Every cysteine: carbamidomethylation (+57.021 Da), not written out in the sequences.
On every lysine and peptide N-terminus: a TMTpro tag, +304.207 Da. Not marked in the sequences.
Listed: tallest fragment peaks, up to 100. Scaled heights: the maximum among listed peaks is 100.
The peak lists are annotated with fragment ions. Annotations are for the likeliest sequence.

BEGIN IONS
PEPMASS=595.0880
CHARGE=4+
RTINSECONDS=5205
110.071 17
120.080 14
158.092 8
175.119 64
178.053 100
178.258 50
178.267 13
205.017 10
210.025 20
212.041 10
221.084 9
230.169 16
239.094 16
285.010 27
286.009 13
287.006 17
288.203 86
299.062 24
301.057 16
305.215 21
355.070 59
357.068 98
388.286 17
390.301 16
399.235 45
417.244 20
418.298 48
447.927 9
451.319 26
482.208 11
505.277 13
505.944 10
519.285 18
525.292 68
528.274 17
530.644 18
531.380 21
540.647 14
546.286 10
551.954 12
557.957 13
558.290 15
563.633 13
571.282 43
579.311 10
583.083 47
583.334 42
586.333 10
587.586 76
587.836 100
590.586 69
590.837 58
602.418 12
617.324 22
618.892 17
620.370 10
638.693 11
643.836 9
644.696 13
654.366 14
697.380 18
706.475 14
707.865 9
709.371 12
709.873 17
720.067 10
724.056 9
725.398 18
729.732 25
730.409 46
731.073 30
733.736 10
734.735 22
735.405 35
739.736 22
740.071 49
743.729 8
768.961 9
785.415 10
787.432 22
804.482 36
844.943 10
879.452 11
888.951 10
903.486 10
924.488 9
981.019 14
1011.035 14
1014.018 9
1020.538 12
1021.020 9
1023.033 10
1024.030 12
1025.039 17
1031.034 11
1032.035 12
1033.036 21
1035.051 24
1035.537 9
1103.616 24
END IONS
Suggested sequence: no peptide assigned
Neutral mass: 2376.323 Da

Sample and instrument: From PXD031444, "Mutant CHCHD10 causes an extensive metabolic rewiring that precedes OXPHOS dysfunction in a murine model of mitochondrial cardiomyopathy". Sample from Mus musculus. Digestion protease: trypsin. Spectra from Orbitrap Fusion Lumos, fragmentation method HCD.